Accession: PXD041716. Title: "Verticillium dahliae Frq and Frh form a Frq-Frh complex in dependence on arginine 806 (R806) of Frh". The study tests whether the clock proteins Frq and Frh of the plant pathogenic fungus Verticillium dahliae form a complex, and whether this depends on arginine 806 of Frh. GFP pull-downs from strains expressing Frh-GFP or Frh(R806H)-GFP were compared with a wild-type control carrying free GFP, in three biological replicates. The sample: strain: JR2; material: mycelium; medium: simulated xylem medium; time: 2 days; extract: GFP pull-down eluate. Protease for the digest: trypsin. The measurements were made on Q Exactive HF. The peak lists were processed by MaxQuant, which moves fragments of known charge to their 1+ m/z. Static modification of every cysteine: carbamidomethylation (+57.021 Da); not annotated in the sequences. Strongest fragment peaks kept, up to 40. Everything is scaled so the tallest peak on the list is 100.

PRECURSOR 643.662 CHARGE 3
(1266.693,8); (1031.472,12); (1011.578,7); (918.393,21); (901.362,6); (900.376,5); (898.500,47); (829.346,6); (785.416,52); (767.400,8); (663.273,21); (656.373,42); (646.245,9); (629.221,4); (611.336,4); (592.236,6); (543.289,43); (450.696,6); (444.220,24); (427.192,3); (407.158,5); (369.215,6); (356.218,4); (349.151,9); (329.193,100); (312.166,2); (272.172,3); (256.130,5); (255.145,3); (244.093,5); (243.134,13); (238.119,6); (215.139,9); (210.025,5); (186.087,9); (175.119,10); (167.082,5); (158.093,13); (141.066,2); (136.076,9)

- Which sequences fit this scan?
  NAYDQAPSAILELVDGPR
Conf.: secure, 99%

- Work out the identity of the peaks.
  136.076,Y immonium
158.093,a2
175.119,y1
186.087,b2
215.139,internal LE-CO
238.119,internal APS-H2O
243.134,internal LE
244.093,internal DQ
255.145,y2-NH3
256.130,internal APS
272.172,y2
312.166,y3-NH3
329.193,y3
349.151,b3
356.218,internal ILE
369.215,internal PSAI
407.158,internal YDQ
427.192,y4-NH3
444.220,y4
543.289,y5
592.236,b5
611.336,internal PSAILE
646.245,b6-NH3
656.373,y6
663.273,b6
767.400,y7-H2O
785.416,y7
829.346,b8-H2O
898.500,y8
901.362,b9-NH3
918.393,b9
1011.578,y9
1031.472,b10